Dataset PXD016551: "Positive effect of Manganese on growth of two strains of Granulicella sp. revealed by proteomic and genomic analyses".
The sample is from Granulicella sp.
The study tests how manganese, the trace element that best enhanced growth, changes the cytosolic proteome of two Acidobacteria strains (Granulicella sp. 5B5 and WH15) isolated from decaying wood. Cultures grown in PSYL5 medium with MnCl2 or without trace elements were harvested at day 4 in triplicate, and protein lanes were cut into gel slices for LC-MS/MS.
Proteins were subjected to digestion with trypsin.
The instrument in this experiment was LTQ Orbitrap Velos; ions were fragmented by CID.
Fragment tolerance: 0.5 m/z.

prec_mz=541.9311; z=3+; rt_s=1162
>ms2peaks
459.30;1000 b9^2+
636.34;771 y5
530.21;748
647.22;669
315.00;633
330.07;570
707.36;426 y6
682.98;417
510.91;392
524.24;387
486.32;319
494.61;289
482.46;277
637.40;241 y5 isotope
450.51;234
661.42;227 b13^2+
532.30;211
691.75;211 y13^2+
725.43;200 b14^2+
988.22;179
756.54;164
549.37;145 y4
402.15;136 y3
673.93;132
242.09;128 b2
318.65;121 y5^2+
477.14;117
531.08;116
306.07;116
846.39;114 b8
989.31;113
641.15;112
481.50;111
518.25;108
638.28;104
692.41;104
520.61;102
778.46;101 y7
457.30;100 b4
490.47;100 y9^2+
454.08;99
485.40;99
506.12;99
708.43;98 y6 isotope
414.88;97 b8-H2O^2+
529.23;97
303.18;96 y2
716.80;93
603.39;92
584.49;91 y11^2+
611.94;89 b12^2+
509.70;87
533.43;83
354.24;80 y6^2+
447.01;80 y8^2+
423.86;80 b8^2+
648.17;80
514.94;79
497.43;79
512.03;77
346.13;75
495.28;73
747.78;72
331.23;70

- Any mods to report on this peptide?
  Yes. Modification(s): oxidation on M12.

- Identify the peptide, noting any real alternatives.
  {"LQSQSTSNAASM[+15.9949]VQR": "99%"}